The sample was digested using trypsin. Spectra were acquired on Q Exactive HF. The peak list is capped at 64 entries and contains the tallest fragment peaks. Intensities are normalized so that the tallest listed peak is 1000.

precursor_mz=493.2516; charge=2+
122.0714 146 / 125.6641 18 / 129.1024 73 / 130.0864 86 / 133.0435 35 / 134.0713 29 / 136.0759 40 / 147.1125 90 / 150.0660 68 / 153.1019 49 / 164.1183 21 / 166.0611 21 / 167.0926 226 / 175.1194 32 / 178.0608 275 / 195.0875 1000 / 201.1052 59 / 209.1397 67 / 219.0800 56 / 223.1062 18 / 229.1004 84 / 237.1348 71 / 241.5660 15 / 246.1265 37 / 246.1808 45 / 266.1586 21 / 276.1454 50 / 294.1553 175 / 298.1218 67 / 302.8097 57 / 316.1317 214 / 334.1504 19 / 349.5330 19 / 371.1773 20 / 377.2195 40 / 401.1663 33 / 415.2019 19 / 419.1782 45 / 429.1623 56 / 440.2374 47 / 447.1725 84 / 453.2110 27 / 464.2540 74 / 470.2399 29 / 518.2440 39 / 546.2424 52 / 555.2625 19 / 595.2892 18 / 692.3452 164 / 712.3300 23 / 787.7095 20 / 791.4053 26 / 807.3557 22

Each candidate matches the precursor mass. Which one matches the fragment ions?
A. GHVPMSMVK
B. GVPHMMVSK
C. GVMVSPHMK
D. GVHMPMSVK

GHVPMSMVK, candidate A. Matched b and y ions per candidate: 9 for A, 4 for B, 2 for C and 6 for D.

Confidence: 0.99
Peak labels: 129.1024 -> y1-18 | 130.0864 -> y1-17 | 147.1125 -> y1 | 167.0926 -> a2 | 195.0875 -> b2 | 201.1052 -> PM-28 internal | 209.1397 -> HV-28 internal | 219.0800 -> MS internal | 229.1004 -> PM internal | 237.1348 -> HV internal | 246.1808 -> y2 | 266.1586 -> a3 | 276.1454 -> b3-18 | 294.1553 -> b3 | 298.1218 -> PMS-18 internal | 316.1317 -> PMS internal | 377.2195 -> y3 | 415.2019 -> VPMS internal | 447.1725 -> PMSM internal | 464.2540 -> y4 | 546.2424 -> PMSMV internal | 595.2892 -> y5 | 692.3452 -> y6 | 791.4053 -> y7